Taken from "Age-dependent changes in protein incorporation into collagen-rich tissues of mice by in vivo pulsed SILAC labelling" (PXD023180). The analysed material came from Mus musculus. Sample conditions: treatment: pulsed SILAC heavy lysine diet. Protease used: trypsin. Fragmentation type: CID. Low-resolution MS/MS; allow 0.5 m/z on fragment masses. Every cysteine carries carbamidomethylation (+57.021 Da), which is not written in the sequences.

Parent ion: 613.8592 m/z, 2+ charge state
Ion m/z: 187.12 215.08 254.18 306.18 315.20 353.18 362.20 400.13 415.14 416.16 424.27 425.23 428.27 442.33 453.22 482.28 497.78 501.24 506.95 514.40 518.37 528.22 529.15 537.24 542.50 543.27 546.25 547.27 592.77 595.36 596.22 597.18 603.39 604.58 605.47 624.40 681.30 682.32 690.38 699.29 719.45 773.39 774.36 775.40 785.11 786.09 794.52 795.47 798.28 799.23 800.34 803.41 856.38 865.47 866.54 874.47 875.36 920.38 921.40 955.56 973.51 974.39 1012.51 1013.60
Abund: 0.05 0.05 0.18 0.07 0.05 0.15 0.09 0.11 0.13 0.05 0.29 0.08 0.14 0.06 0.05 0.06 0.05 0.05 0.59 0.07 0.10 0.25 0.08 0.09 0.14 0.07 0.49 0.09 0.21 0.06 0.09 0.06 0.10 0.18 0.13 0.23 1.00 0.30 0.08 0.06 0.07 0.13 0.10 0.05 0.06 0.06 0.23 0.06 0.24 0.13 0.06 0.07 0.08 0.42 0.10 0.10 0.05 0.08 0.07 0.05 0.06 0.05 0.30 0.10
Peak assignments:
187.12 → a(2)
215.08 → b(2)
254.18 → y(2)
353.18 → y(3)
362.20 → b(3)
415.14 → b(4)-H2O
424.27 → y(4)
425.23 → y(4) iso1
506.95 → y(10)(2+)
518.37 → a(5)
528.22 → b(5)-H2O
529.15 → b(5)-H2O iso1
537.24 → y(5)
546.25 → b(5)
547.27 → b(5) iso1
603.39 → b(6)
624.40 → y(6)
681.30 → y(7)
682.32 → y(7) iso1
690.38 → b(7)
794.52 → y(8)
795.47 → y(8) iso1
803.41 → b(8)
856.38 → b(9)-H2O
865.47 → y(9)
866.54 → y(9) iso1
874.47 → b(9)
875.36 → b(9) iso1
955.56 → b(10)-H2O
973.51 → b(10)
974.39 → b(10) iso1
1012.51 → y(10)
1013.60 → y(10) iso1
Top candidate: TLM[+15.9949]ALGSLAVTK[+6.0201]
Confidence: 99%
Alternatives: none in contention
Modified residues: oxidation on M3 and a heavy SILAC label on K12
Chemical formula: C47[13C]6H97N13O17S
Calculated monoisotopic mass: 1225.7047 Da
Explained intensity: 68%
Bonds covered: 9 of 11